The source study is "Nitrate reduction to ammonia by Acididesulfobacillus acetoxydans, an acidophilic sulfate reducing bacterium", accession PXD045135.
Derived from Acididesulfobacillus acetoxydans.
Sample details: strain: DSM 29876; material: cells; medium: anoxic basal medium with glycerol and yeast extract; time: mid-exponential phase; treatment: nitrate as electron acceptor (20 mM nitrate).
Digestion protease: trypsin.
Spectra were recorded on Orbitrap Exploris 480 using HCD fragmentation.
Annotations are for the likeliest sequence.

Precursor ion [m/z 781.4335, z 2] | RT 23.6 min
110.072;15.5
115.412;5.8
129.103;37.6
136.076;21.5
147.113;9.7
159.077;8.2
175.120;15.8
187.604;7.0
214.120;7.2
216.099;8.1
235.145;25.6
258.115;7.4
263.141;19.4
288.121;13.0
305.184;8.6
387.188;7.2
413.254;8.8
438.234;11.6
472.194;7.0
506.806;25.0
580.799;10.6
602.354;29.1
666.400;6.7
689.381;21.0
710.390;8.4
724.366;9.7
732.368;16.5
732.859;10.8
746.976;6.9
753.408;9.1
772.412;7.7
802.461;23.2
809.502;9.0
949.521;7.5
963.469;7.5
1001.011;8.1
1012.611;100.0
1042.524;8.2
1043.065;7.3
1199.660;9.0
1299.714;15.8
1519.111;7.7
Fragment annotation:
147.113  y1
305.184  y3
602.354  y6
689.381  y7
802.461  y8
1012.611  y10
506.806  y10++
1299.714  y13
263.141  b2
129.103  y1-H2O
235.145  a2
772.412  precursor-H2O++
159.077  int(TG)
288.121  int(TGE)
136.076  imm(Y)
Match: VYTGEPILSPTVTGK
Confidence: secure, 99%
Mods: none
Elemental formula: C71H116N16O23
Theoretical neutral mass: 1560.8399 Da
Bonds covered: 7 of 14
Neutral mass: 1560.852 Da
Residues whose order the peaks leave open: V1-Y2, T3-E5, P6-I7, P10-V12, T13-G14